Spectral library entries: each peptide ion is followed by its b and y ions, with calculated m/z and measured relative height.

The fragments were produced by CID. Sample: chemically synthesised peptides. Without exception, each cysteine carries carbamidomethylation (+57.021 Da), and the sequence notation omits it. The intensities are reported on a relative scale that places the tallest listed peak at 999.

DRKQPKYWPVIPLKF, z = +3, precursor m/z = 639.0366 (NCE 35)
```text
706.40, 999 <b11^2+>;
811.46, 926 <b13^2+>;
504.32, 253 <y4>;
813.52, 223 <y7>;
551.79, 208 <b8^2+>;
875.51, 157 <b14^2+>;
617.40, 113 <y5>;
754.92, 110 <b12^2+>;
753.44, 96 <b6>;
500.30, 89 <y8^2+>;
649.85, 84 <b10^2+>;
528.29, 69 <b4>;
377.22, 65 <b6^2+>;
294.18, 57 <y2>;
581.84, 50 <y9^2+>;
458.75, 50 <b7^2+>;
999.60, 46 <y8>;
407.27, 43 <y3>;
1102.58, 43 <b8>;
625.34, 40 <b5>;
916.50, 36 <b7>;
716.47, 27 <y6>;
694.41, 21 <y11^2+>;
1162.67, 21 <y9>;
822.49, 16 <y13^2+>;
758.44, 15 <y12^2+>;
400.23, 12 <b3>;
313.17, 10 <b5^2+>;
1411.78, 10 <b11>;
900.54, 10 <y14^2+>;
272.14, 9 <b2>;
309.20, 4 <y5^2+>;
1298.70, 2 <b10>;
1199.63, 1 <b9>;
204.14, 1 <y3^2+>;
1290.76, 1 <y10>
```

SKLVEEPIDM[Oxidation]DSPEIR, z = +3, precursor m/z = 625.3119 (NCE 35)
```text
594.78, 999 <y10^2+>;
680.82, 665 <b12^2+>;
514.30, 645 <y4>;
686.37, 514 <b6>;
489.71, 469 <y8^2+>;
896.51, 403 <b8>;
723.82, 374 <y12^2+>;
659.30, 362 <y11^2+>;
716.36, 327 <y6>;
557.33, 320 <b5>;
601.33, 309 <y5>;
428.29, 219 <b4>;
579.79, 210 <b10^2+>;
978.42, 187 <y8>;
432.20, 159 <y7^2+>;
1011.54, 123 <b9>;
850.41, 123 <b15^2+>;
863.39, 93 <y7>;
288.20, 89 <y2>;
637.30, 84 <b11^2+>;
793.87, 76 <b14^2+>;
506.27, 70 <b9^2+>;
257.65, 61 <y4^2+>;
773.36, 61 <y13^2+>;
392.22, 59 <b7^2+>;
448.76, 59 <b8^2+>;
783.42, 55 <b7>;
216.13, 34 <b2>;
546.26, 25 <y9^2+>;
417.25, 24 <y3>;
1360.63, 23 <b12>;
301.17, 20 <y5^2+>;
329.22, 17 <b3>;
1273.60, 11 <b11>;
1188.56, 11 <y10>;
729.35, 10 <b13^2+>;
1158.57, 8 <b10>;
893.95, 4 <y15^2+>;
1091.50, 4 <y9>;
279.17, 4 <b5^2+>;
175.12, 3 <y1>;
209.13, 2 <y3^2+>;
1317.60, 1 <y11>
```

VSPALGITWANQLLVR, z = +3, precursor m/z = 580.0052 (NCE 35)
```text
550.81, 999 <y9^2+>;
776.45, 595 <y14^2+>;
638.39, 473 <b7>;
500.29, 395 <y8^2+>;
500.36, 395 <y4>;
635.87, 368 <y11^2+>;
387.27, 207 <y3>;
742.46, 200 <y6>;
274.19, 188 <y2>;
468.28, 186 <b5>;
739.43, 150 <b8>;
692.41, 124 <y12^2+>;
813.49, 109 <y7>;
607.36, 100 <y10^2+>;
525.30, 80 <b6>;
175.12, 75 <y1>;
371.73, 62 <y6^2+>;
925.51, 47 <b9>;
187.11, 46 <b2>;
407.25, 45 <y7^2+>;
355.20, 42 <b4>;
628.41, 42 <y5>;
819.97, 36 <y15^2+>;
284.16, 32 <b3>;
999.57, 28 <y8>;
996.55, 25 <b10>;
727.93, 21 <y13^2+>;
1351.74, 14 <b13>;
1238.65, 13 <b12>;
250.68, 8 <y4^2+>;
1110.59, 8 <b11>;
1464.82, 3 <b14>;
1270.73, 1 <y11>;
1100.62, 1 <y9>;
194.14, 1 <y3^2+>
```

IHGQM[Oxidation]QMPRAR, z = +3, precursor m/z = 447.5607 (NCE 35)
```text
545.77, 999 <y9^2+>;
436.23, 434 <b4>;
251.15, 172 <b2>;
517.26, 38 <y8^2+>;
614.30, 32 <y10^2+>;
421.69, 23 <b7^2+>;
308.17, 12 <b3>;
548.26, 9 <b9^2+>;
379.71, 6 <y6^2+>;
356.17, 4 <b6^2+>;
583.27, 4 <b5>;
583.78, 4 <b10^2+>;
402.26, 3 <y3>;
175.12, 3 <y1>;
499.31, 3 <y4>;
453.23, 3 <y7^2+>;
246.16, 2 <y2>;
630.35, 1 <y5>;
758.41, 1 <y6>;
470.21, 1 <b8^2+>;
218.62, 1 <b4^2+>;
711.32, 1 <b6>;
842.36, 1 <b7>;
905.44, 1 <y7>;
1095.52, 1 <b9>;
1090.52, 1 <y9>
```

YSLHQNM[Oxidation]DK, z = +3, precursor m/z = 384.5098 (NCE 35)
```text
494.73, 999 <y8^2+>;
451.21, 665 <y7^2+>;
251.10, 139 <b2>;
251.13, 139 <b4^2+>;
394.67, 104 <y6^2+>;
364.19, 65 <b3>;
372.18, 56 <b6^2+>;
326.14, 52 <y5^2+>;
503.21, 39 <b8^2+>;
147.11, 38 <y1>;
651.28, 37 <y5>;
262.11, 30 <y4^2+>;
262.14, 30 <y2>;
501.25, 23 <b4>;
523.22, 17 <y4>;
315.16, 16 <b5^2+>;
409.18, 7 <y3>;
205.09, 6 <y3^2+>;
445.69, 5 <b7^2+>;
788.34, 3 <y6>;
629.30, 1 <b5>
```

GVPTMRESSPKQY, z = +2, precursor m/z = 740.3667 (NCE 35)
```text
662.32, 999 <y11^2+>;
649.83, 993 <b12^2+>;
945.45, 296 <b9>;
1170.59, 243 <b11>;
535.29, 184 <y4>;
563.27, 146 <y9^2+>;
585.80, 119 <b11^2+>;
858.41, 69 <b8>;
709.35, 69 <y6>;
771.38, 57 <b7>;
1323.64, 48 <y11>;
310.14, 44 <y2>;
642.34, 43 <b6>;
622.32, 39 <y5>;
994.50, 28 <y8>;
613.80, 22 <y10^2+>;
438.23, 16 <y3>;
1226.58, 15 <y10>;
1125.54, 13 <y9>;
486.24, 12 <b5>;
355.18, 12 <y6^2+>;
355.20, 12 <b4>;
838.39, 9 <y7>;
419.70, 8 <y7^2+>;
473.23, 6 <b9^2+>;
1042.50, 5 <b10>;
429.71, 4 <b8^2+>;
521.75, 3 <b10^2+>;
254.15, 2 <b3>
```

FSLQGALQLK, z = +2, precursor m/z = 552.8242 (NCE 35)
```text
629.40, 999 <y6>;
757.46, 491 <y7>;
435.77, 476 <y8^2+>;
870.54, 268 <y8>;
476.25, 246 <b4>;
501.34, 198 <y4>;
958.54, 129 <b9>;
388.26, 118 <y3>;
572.38, 114 <y5>;
235.11, 97 <b2>;
845.45, 89 <b8>;
260.20, 76 <y2>;
957.57, 73 <y9>;
717.39, 72 <b7>;
604.31, 53 <b6>;
379.23, 36 <y7^2+>;
479.29, 33 <y9^2+>;
348.19, 32 <b3>;
533.27, 28 <b5>;
315.20, 1 <y6^2+>
```

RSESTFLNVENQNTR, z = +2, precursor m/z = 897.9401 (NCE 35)
```text
632.31, 999 <y5>;
1163.57, 964 <b10>;
1422.70, 546 <y12>;
821.42, 326 <b7>;
1034.53, 295 <b9>;
1638.77, 270 <y14>;
935.46, 243 <b8>;
373.18, 218 <b3>;
974.47, 211 <y8>;
860.42, 206 <y7>;
1234.62, 192 <y10>;
1087.55, 186 <y9>;
1405.67, 184 <b12>;
1277.61, 173 <b11>;
708.33, 166 <b6>;
1620.76, 148 <b14>;
761.35, 147 <y6>;
1551.74, 115 <y13>;
1335.67, 109 <y11>;
1519.71, 102 <b13>;
776.37, 78 <y13^2+>;
518.27, 75 <y4>;
703.34, 56 <b12^2+>;
561.26, 50 <b5>;
460.22, 36 <b4>;
810.88, 25 <b14^2+>;
390.21, 25 <y3>;
544.28, 25 <y9^2+>;
276.17, 18 <y2>;
668.34, 15 <y11^2+>;
468.23, 14 <b8^2+>;
582.29, 12 <b10^2+>;
760.36, 12 <b13^2+>;
639.31, 8 <b11^2+>;
411.21, 6 <b7^2+>
```

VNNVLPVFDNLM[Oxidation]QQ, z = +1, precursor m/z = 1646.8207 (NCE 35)
```text
1107.51, 999 <y9>;
1220.60, 305 <y10>;
911.39, 239 <y7>;
1500.75, 115 <b13>;
883.50, 94 <b8>;
1225.66, 70 <b11>;
1372.69, 69 <b12>;
998.53, 64 <b9>;
1433.71, 63 <y12>;
649.30, 50 <y5>;
637.37, 49 <b6>;
736.44, 37 <b7>;
1112.57, 33 <b10>;
1010.46, 29 <y8>;
764.32, 25 <y6>;
540.31, 19 <b5>;
1319.67, 19 <y11>;
1547.75, 17 <y13>;
535.25, 5 <y4>
```